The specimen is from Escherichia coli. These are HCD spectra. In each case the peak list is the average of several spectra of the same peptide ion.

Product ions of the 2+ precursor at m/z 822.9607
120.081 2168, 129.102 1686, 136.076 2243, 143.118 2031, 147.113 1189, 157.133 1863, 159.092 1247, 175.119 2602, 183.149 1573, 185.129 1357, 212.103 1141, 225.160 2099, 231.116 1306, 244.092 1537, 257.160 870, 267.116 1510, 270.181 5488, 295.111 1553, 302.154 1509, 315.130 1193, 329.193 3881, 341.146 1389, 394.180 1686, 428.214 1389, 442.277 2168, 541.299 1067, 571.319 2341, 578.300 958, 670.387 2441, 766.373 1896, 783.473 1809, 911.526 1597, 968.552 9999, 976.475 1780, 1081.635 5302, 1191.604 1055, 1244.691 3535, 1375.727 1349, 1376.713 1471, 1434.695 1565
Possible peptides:
- VAVMYLGQIVEIGPR: near certain, 99%
PTMs: none | Elemental formula: C75H125N19O20S | Calculated mass: 1643.9069 Da | Bond coverage: 11 of 14 | From protein: Glutathione import ATP-binding protein GsiA (gsiA, P75796) | Position in protein: 534-548 | Organism: Escherichia coli | Residues whose order the peaks leave open: V1-V3, G13-P14
Annotation:
968.55: y9
270.18: b3
1081.64: y10
329.19: y3
1244.69: y11
175.12: y1
670.39: y6
571.32: y5
136.08: immonium Y
442.28: y4
143.12: a2
783.47: y7
394.18: VMY internal
911.53: y8
295.11: MY internal
267.12: MY-28 internal
302.15: AVM internal
1376.71: y12 M+1
1375.73: y12
231.12: VM internal